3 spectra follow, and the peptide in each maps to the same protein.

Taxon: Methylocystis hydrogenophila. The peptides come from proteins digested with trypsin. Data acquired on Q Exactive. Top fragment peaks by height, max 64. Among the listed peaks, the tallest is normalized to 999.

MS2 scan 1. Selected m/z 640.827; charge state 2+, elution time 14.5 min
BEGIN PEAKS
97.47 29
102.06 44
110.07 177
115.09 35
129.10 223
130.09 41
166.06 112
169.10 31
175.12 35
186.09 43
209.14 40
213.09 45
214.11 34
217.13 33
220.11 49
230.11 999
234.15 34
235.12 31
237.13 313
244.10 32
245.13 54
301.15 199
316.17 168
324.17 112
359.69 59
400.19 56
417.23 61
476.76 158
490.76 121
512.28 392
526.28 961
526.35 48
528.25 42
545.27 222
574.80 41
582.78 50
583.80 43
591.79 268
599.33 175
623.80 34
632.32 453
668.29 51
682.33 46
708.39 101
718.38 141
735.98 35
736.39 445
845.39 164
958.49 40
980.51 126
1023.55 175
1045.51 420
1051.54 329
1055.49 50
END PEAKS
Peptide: RNEAKHPFAPN, probability 0.99
Peak identities: imm(E) (102.06); imm(H) (110.07); int AP (169.10); y2-NH3 (213.09); int PF-CO (217.13); y2 (230.11); int HP (235.12); int NE (244.10); int PF (245.13); y3 (301.15); int PFA (316.17); b6-H2O 2+ (359.69); b3 (400.19); b7 2+ (417.23); b8 2+ (490.76); b9 2+ (526.28); y5-NH3 (528.25); y5 (545.27); b10 2+ (574.80); b5 (599.33); parent-NH3 2+ (632.32); y6 (682.33); a6 (708.39); b6-H2O (718.38); b6 (736.39); b8 (980.51); a9 (1023.55); b9 (1051.54)

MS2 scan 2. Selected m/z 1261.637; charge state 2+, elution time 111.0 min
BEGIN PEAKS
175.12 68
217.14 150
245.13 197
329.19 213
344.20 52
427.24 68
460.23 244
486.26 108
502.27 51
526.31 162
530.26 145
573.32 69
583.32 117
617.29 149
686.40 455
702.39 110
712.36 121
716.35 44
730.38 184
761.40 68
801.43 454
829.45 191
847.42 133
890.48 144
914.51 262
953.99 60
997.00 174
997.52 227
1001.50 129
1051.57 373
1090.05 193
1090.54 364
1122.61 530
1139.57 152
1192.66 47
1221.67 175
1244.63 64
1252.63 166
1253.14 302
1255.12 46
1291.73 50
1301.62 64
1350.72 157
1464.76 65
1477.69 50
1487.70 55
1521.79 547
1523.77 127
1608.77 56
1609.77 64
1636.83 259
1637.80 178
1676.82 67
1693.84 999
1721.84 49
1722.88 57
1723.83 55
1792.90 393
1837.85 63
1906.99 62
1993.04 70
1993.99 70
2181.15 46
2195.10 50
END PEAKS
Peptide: MLVGESLVGDGNEVAHIDLIMGPR, probability 0.99
Peak identities: y1 (175.12); a2 (217.14); b2 (245.13); y3 (329.19); b3 (344.20); y4 (460.23); a5 (502.27); b5 (530.26); y5 (573.32); b6 (617.29); y6 (686.40); a7 (702.39); b7-H2O (712.36); b7 (730.38); y14 2+ (761.40); y7 (801.43); b8 (829.45); y16 2+ (847.42); y8 (914.51); y19 2+ (997.00); b10 (1001.50); y9 (1051.57); y21 2+ (1090.05); y21 2+ isotope (1090.54); y10 (1122.61); y22 2+ (1139.57); y11 (1221.67); parent-H2O 2+ (1252.63); parent-NH3 2+ (1253.14); b13 (1301.62); y12 (1350.72); y13 (1464.76); y14 (1521.79); b16 (1608.77); b16 isotope (1609.77); y15 (1636.83); y16-NH3 (1676.82); y16 (1693.84); b17 (1721.84); y17 (1792.90); y19 (1993.04)

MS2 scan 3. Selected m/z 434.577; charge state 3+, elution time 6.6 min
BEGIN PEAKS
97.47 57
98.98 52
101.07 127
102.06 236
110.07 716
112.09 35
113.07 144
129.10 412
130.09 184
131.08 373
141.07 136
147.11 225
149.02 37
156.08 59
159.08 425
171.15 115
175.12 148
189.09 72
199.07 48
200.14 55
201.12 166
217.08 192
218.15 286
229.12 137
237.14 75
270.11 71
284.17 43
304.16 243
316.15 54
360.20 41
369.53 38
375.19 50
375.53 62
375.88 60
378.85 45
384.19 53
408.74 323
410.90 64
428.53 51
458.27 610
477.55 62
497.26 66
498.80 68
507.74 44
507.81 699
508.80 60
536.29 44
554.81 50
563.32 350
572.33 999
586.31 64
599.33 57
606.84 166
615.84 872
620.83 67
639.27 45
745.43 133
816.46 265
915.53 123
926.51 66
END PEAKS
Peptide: ASEVVAKRNEAK, probability 0.99
Peak identities: imm(E) (102.06); imm(R-NH3) (112.09); y1-H2O (129.10); y1-NH3 (130.09); a2 (131.08); b2-H2O (141.07); y1 (147.11); b2 (159.08); int SE-CO (189.09); int SE-H2O (199.07); y2-H2O (200.14); y2-NH3 (201.12); int SE (217.08); y2 (218.15); int EV (229.12); b3-H2O (270.11); int SEV (316.15); y7 2+ (408.74); y11 3+ (410.90); y8 2+ (458.27); y9-H2O 2+ (498.80); y9 2+ (507.81); y10-H2O 2+ (563.32); y10 2+ (572.33); y5-H2O (599.33); y11-H2O 2+ (606.84); y11 2+ (615.84); y6 (745.43); y7 (816.46)

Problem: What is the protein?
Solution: 5,6,7,8-tetrahydromethanopterin hydro-lyase (fae, A0A3G8M6D2, Methylocystis rosea).

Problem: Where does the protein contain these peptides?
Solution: MLVGESLVGDGNEVAHIDLIMGPR (7-30), ASEVVAKRNEAK (152-163), RNEAKHPFAPN (159-169).

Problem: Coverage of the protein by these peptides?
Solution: 42 of the 169 residues, or 25%.